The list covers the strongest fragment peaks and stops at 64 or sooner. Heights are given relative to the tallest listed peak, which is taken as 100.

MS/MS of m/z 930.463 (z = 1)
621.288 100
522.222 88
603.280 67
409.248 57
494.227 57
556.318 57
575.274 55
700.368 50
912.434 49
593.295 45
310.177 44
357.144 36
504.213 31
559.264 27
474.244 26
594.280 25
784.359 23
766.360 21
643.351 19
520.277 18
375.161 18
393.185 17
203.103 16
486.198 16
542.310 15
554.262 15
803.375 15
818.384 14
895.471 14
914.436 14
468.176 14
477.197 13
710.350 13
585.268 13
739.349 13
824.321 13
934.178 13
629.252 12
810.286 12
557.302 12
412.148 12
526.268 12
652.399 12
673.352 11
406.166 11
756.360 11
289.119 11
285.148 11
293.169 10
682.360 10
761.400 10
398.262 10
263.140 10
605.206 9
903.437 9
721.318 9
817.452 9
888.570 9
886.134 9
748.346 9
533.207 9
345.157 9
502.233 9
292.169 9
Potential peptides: {"TEGSFVYK": "very high, 99%"}
Modifications: none; Molecular formula: C43H63N9O14; Calculated mass: 929.4494 Da; Share of listed intensity explained: 58%; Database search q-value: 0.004; Stretches of unproven order: T1-E2
Annotated peaks: 310.177 = y2 | 409.248 = y3 | 556.318 = y4 | 643.351 = y5 | 700.368 = y6 | 375.161 = b4 | 522.222 = b5 | 621.288 = b6 | 784.359 = b7 | 292.169 = y2-18 | 682.360 = y6-18 | 357.144 = b4-18 | 504.213 = b5-18 | 603.280 = b6-18 | 766.360 = b7-18 | 203.103 = a2 | 494.227 = a5 | 593.295 = a6 | 756.360 = a7 | 912.434 = p-18 | 263.140 = internal VY

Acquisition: Sample source (organism): Homo sapiens. Islets lysed by bead beating in IGEPAL buffer; HLA-I complexes immunoprecipitated with W6/32 beads, peptides acid-eluted, 5 kDa filtered, C18 cleaned; nanoElute Aurora C18 60 min gradient on timsTOF SCP, DDA-PASEF. Experimental condition: material: pancreatic islets; clinical group: non-diabetic donor; treatment: none (untreated); extract: HLA class I-bound peptides (W6/32 immunoprecipitation). Digestion protocol: none (no protease). Measurements were performed with timsTOF SCP as the instrument.